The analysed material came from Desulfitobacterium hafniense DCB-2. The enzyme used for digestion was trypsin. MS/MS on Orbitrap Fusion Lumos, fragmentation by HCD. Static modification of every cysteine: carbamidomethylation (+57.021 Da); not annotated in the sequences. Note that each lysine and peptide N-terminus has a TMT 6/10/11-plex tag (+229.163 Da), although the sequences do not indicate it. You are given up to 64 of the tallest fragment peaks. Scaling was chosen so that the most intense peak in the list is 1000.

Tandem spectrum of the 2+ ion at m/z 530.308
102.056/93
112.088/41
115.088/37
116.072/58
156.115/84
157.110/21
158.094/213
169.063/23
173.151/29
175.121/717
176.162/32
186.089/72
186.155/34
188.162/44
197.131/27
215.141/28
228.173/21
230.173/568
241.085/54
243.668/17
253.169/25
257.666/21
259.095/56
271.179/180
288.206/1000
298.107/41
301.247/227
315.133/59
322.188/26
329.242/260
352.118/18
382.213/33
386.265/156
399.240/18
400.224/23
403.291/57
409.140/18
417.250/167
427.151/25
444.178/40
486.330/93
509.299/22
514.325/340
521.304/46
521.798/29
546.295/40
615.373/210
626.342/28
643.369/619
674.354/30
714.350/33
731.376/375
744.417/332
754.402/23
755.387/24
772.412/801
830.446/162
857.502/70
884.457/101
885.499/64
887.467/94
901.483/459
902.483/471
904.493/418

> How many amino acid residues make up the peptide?
7 residues.

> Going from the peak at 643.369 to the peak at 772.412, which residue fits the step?
The gap comes to 129.043. The residue that fits is glutamate (E), residue mass 129.043.

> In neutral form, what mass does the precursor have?
From (m/z − 1.00728) × 2 we get 1058.601 Da.

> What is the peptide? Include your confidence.
1) VGQEELR [99%]

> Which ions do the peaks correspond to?
175.121 y(1), 288.206 y(2), 417.250 y(3), 546.295 y(4), 674.354 y(5), 731.376 y(6), 329.242 b(1), 386.265 b(2), 514.325 b(3), 643.369 b(4), 772.412 b(5), 885.499 b(6), 157.110 y(1)-H2O, 158.094 y(1)-NH3, 271.179 y(2)-NH3, 399.240 y(3)-H2O, 400.224 y(3)-NH3, 714.350 y(6)-NH3, 626.342 b(4)-NH3, 754.402 b(5)-H2O, 755.387 b(5)-NH3, 301.247 a(1), 486.330 a(3), 615.373 a(4), 744.417 a(5), 857.502 a(6), 521.304 parent-H2O 2+, 521.798 parent-NH3 2+, 186.089 internal-GQ, 241.085 internal-EE-H2O, 259.095 internal-EE, 315.133 internal-GQE, 444.178 internal-GQEE, 102.056 E immonium, 112.088 R-NH3 immonium, 230.173 whole tag